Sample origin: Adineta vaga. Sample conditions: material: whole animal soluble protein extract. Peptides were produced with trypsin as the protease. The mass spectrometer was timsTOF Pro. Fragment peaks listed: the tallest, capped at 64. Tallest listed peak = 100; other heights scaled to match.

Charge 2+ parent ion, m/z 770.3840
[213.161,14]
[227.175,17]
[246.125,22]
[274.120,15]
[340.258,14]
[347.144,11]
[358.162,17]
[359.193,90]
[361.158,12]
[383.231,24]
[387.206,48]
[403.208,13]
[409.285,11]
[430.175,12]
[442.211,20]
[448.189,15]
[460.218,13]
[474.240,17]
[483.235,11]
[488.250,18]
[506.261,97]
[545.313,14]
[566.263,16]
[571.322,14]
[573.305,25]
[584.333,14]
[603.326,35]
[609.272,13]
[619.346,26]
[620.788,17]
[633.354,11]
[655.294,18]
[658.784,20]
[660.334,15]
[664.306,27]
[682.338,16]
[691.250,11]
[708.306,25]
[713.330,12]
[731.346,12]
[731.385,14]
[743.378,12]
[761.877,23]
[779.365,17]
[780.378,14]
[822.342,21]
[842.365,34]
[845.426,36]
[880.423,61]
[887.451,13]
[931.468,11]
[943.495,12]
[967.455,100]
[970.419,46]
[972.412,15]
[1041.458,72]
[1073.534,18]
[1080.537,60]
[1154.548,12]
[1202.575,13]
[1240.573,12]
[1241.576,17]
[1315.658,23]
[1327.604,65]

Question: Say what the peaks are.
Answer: y3 at 359.193; y4 at 506.261; y5 at 619.346; y6 at 779.365; y7 at 880.423; y8 at 967.455; y9 at 1080.537; y10 at 1240.573; y10++ at 620.788; y11 at 1327.604; y11++ at 664.306; b2 at 213.161; b4 at 460.218; b5 at 573.305; b6 at 660.334; y4-H2O at 488.250; y11-H2O++ at 655.294; b4-H2O at 442.211; b7-H2O at 743.378; a5 at 545.313; parent-NH3++ at 761.877; C[Carbamidomethyl]L internal at 274.120; SC[Carbamidomethyl]LS internal at 448.189; ISC[Carbamidomethyl]L internal at 474.240; y10 iso1 at 1241.576

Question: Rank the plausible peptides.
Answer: VISC[Carbamidomethyl]LSTC[Carbamidomethyl]IFPDK
Certainty: 99%

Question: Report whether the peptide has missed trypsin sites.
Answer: There are none.

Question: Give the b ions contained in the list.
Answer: b2, b4, b5 and b6.